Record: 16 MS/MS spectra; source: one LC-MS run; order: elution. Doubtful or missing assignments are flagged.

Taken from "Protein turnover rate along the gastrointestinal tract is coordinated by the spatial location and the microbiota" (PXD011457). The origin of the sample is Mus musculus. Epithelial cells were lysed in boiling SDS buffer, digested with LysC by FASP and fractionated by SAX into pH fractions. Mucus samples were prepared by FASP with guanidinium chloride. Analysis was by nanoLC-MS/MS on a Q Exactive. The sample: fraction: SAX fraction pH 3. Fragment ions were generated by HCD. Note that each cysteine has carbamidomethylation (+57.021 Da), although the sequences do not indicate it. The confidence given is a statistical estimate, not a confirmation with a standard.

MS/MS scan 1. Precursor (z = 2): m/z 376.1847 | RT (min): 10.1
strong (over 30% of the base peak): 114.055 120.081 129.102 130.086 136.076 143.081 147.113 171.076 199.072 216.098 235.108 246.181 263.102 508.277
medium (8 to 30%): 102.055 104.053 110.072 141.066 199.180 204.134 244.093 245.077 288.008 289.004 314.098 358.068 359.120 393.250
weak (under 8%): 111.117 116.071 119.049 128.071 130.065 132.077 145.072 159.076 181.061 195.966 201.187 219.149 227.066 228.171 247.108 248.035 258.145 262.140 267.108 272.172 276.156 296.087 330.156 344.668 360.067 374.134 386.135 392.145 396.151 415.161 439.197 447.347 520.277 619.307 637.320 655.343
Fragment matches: nothing assigned
Top hit: no peptide assigned

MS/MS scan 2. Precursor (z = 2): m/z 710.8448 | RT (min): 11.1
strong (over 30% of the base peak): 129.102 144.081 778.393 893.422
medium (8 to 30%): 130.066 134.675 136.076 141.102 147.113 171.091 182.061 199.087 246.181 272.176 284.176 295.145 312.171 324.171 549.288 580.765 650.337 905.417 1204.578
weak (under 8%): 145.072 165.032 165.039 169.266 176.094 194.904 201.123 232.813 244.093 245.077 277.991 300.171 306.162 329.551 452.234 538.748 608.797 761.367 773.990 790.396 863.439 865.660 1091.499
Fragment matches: nothing assigned
Top hit: none found

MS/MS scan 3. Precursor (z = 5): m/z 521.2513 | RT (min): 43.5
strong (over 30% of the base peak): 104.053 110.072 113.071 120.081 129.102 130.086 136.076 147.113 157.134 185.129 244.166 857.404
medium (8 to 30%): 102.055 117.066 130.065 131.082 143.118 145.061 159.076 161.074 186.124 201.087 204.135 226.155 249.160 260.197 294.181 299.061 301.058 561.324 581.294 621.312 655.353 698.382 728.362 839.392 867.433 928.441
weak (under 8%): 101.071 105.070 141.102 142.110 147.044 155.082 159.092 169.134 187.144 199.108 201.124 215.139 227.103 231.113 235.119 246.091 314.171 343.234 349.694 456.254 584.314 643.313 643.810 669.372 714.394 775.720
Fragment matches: nothing assigned
Top hit: no reliable match

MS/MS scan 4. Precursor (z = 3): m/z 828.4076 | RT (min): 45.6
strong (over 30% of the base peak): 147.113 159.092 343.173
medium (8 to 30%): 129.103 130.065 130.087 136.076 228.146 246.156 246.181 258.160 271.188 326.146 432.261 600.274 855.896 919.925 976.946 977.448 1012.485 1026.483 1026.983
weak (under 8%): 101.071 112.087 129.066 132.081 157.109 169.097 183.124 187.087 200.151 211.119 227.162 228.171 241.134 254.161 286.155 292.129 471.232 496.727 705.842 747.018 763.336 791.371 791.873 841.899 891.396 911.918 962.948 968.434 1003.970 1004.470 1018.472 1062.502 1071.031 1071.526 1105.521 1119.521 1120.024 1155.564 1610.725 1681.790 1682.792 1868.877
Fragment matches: nothing assigned
Top hit: no peptide assigned

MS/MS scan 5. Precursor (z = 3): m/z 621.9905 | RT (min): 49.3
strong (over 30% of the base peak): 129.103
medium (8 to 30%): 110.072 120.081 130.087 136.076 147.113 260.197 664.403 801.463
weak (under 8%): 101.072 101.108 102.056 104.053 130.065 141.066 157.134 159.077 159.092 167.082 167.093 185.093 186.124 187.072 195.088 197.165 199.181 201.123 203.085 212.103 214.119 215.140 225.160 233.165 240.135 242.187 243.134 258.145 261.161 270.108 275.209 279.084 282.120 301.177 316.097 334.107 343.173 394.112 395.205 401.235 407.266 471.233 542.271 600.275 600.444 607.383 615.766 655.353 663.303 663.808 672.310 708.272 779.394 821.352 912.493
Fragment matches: nothing assigned
Top hit: unidentified

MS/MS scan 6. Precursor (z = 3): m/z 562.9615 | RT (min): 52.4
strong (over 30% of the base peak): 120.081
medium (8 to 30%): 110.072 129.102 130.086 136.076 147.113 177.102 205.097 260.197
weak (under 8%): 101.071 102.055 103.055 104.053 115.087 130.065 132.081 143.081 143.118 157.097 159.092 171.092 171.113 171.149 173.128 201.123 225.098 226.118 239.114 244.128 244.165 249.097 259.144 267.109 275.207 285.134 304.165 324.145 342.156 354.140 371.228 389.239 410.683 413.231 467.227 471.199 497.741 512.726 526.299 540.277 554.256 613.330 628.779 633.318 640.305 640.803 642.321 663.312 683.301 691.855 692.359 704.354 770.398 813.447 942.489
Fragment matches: nothing assigned
Top hit: unidentified

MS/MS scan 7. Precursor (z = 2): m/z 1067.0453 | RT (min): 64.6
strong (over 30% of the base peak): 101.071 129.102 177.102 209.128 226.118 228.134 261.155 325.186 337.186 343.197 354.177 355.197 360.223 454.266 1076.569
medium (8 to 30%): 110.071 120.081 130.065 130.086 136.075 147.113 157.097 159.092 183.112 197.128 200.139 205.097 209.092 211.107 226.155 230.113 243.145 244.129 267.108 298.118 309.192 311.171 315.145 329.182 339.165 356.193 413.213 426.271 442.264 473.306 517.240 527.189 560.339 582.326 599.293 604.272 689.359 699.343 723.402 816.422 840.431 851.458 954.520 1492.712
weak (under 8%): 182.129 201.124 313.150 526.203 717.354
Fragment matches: imm Q 101.071, b2 261.155, y1-H2O 129.102, b3 360.223, b5 560.339, imm F 120.081, y1 147.113, b4 473.306, b2-H2O 243.145, y1-NH3 130.086, imm W 159.092, imm Y 136.075, y2-NH3 244.129
Top hit: FLVLSFCLAQYSKWENK (45%); or something else (55%)

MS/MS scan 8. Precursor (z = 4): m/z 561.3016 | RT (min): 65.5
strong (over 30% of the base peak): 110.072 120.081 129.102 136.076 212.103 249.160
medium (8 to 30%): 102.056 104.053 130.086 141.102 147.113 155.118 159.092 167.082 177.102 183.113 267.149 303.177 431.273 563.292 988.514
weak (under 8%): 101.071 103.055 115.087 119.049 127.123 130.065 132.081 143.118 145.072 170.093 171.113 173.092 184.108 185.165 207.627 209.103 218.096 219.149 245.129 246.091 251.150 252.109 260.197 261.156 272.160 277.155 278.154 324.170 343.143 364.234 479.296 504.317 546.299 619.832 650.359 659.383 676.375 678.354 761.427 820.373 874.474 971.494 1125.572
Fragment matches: nothing assigned
Top hit: none found

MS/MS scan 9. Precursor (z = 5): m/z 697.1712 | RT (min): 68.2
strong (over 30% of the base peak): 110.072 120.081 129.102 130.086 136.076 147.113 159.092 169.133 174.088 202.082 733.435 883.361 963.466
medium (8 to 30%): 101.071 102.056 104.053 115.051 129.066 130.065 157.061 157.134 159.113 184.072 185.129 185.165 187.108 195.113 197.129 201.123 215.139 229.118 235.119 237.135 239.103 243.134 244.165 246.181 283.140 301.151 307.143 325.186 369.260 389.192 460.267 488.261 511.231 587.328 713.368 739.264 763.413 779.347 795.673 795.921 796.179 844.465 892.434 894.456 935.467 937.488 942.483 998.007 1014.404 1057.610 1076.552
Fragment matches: nothing assigned
Top hit: unknown
Some peaks fit a peptide that may have been co-isolated: WYRTGDIALMDEQGFCK (3+), giving y1 147.113, y2 307.143, y4 511.231, b6 779.347, y7 883.361, b7 892.434, b8 963.466, y8 1014.404, b9 1076.552

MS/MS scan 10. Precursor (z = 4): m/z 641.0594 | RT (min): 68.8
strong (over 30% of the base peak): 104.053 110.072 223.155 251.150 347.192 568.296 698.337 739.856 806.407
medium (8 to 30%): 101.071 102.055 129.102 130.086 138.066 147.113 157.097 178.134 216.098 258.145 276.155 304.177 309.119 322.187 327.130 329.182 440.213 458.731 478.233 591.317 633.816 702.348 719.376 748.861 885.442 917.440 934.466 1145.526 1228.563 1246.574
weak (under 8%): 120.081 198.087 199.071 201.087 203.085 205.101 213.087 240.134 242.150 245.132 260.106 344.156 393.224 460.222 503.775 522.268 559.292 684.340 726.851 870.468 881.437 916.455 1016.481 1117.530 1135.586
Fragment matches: b2 251.150, a2 223.155, imm H 110.072, imm M 104.053, b10 2+ 568.296, y7 806.407, b12 2+ 698.337, b13-H2O 2+ 739.856, y3 347.192, y4 478.233, b13 2+ 748.861, imm Q 101.071, y5 591.317, y1 147.113, b11 2+ 633.816, int. QS 216.098, b3-H2O 304.177, y8-NH3 917.440, y1-H2O 129.102, y2-H2O 258.145, imm E 102.055, y3-H2O 329.182, y8 934.466, y2 276.155, y1-NH3 130.086, b3 322.187, y6-NH3 702.348, y6 719.376, y8-H2O 2+ 458.731, b9 2+ 503.775, int. MQ 260.106, int. LM 245.132, int. QS-H2O 198.087, y8-H2O 916.455, b4 393.224, int. AE 201.087, b5 522.268, b10-H2O 2+ 559.292, int. MA 203.085, y4-H2O 460.222, b10 1135.586, int. QSQ 344.156, int. QL 242.150
Top hit: HLAAENRLTEMETMQSQLMAEK (99%)
Molecular formula: C105H177N31O37S3; Calculated monoisotopic mass: 2560.2084 Da

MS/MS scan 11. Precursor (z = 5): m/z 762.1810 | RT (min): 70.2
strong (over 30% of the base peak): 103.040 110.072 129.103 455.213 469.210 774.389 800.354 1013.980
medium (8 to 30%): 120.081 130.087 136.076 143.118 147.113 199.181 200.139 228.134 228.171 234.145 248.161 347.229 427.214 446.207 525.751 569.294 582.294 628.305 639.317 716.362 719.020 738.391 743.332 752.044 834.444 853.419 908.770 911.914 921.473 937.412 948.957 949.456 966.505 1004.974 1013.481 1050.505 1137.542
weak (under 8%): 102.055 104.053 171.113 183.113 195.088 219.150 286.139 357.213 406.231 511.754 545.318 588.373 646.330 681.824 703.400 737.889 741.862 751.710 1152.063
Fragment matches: nothing assigned
Top hit: not identified
Some peaks fit a peptide that may have been co-isolated: ERNIDDGHIININSMCGHRVPPQSVIHFYSATK (5+), giving y1 147.113, y2 248.161, y4 406.231, y5 569.294, b5 628.305, y6 716.362, b6 743.332, b7 800.354, y7 853.419, b8 937.412, y8 966.505

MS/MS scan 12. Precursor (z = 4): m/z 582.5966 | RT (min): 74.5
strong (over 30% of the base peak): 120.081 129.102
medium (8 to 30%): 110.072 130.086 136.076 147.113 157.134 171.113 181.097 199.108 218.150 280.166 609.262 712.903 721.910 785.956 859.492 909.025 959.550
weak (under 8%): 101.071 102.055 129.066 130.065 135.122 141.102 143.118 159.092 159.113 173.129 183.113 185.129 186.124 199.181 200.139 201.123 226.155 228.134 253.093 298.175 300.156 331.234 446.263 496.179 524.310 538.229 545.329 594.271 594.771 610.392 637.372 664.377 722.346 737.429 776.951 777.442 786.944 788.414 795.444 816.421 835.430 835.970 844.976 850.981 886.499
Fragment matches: y1-H2O 129.102, imm F 120.081, y13 2+ 785.956, y1 147.113, imm Y 136.076, y1-NH3 130.086, y14 2+ 859.492, a2 157.134, y15 2+ 909.025, y16 2+ 959.550, int. PTV-H2O 280.166, b6 610.392, int. PTV 298.175, y13-H2O 2+ 776.951, y13-NH3 2+ 777.442, y14-NH3 2+ 850.981, y12 2+ 737.429, y13 3+ 524.310, b2 185.129, y10 2+ 637.372
Top hit: ALKPTVFPTVPRLLNRVYDK (90%)
Molecular formula: C109H179N29O27; Calculated monoisotopic mass: 2326.3525 Da

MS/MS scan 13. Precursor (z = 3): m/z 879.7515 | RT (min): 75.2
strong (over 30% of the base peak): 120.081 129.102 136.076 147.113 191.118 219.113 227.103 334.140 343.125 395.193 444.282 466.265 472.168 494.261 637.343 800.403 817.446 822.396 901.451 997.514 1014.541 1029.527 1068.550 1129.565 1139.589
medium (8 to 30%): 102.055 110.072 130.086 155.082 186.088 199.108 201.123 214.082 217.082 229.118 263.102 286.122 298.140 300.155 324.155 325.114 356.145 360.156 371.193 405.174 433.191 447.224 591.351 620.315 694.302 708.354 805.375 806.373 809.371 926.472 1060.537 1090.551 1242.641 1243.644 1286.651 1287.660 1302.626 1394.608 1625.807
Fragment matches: nothing assigned
Top hit: unassigned

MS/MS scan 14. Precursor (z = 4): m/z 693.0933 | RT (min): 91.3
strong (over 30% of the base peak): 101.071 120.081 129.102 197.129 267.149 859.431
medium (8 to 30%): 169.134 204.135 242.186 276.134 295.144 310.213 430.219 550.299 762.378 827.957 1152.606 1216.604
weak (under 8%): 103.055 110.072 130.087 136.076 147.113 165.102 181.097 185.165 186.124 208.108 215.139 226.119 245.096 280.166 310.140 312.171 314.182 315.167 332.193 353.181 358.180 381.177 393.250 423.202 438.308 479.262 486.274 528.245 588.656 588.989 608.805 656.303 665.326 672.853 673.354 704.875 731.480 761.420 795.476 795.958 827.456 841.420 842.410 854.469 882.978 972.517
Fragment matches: nothing assigned
Top hit: not identified

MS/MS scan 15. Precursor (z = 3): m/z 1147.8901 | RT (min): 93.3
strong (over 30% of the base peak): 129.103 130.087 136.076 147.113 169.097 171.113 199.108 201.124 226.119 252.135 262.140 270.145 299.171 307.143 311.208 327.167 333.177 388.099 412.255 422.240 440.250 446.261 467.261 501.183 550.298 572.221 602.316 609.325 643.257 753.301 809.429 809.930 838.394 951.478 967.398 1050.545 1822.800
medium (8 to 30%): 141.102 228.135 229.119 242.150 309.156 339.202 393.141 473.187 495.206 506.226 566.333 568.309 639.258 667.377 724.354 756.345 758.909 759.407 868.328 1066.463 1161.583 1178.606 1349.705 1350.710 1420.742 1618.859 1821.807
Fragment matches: nothing assigned
Top hit: no peptide assigned

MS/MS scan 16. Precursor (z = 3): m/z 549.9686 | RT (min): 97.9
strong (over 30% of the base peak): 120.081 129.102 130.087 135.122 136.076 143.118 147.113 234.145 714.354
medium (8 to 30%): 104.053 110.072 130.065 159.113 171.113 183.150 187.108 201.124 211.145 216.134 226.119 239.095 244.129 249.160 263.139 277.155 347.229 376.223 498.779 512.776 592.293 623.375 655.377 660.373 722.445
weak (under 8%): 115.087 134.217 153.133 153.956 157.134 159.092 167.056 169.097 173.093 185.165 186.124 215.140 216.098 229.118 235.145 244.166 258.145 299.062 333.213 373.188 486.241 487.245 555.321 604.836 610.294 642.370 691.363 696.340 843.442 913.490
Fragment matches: nothing assigned
Top hit: unassigned